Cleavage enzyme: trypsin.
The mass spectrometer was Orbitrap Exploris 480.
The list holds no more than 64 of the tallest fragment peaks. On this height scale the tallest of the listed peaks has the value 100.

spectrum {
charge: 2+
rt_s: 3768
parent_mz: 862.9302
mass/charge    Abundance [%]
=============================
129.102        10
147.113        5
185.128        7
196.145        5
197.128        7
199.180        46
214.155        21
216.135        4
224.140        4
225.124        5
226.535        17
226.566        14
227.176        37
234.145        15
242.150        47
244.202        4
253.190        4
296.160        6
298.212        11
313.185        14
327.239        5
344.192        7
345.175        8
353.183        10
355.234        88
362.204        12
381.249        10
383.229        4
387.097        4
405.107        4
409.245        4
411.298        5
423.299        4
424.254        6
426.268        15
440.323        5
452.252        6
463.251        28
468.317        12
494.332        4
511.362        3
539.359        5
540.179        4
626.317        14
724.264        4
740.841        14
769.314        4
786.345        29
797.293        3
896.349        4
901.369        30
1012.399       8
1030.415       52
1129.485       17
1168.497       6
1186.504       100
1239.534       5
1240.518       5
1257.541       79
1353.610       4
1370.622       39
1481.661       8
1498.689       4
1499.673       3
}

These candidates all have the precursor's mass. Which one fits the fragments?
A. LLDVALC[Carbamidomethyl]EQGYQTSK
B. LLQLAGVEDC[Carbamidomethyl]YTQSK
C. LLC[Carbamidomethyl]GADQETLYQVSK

LLQLAGVEDC[Carbamidomethyl]YTQSK, listed as B.

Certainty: 99%
Annotated peaks:
mz,ion
147.113,y1+
234.145,y2+
362.204,y3+
463.251,y4+
626.317,y5+
786.345,y6+
901.369,y7+
1030.415,y8+
1129.485,y9+
1186.504,y10+
1257.541,y11+
1370.622,y12+
1498.689,y13+
227.176,b2+
355.234,b3+
468.317,b4+
539.359,b5+
129.102,y1-H2O+
216.135,y2-H2O+
344.192,y3-H2O+
345.175,y3-NH3+
769.314,y6-NH3+
1012.399,y8-H2O+
1168.497,y10-H2O+
1239.534,y11-H2O+
1240.518,y11-NH3+
1353.610,y12-NH3+
1481.661,y13-NH3+
740.841,y13-H2O++
199.180,a2+
327.239,a3+
440.323,a4+
511.362,a5+
185.128,internal LA
214.155,internal LQ-CO
242.150,internal LQ
313.185,internal QLA
387.097,internal EDC[Carbamidomethyl]-H2O
405.107,internal EDC[Carbamidomethyl]
426.268,internal LQLA
540.179,internal DC[Carbamidomethyl]YT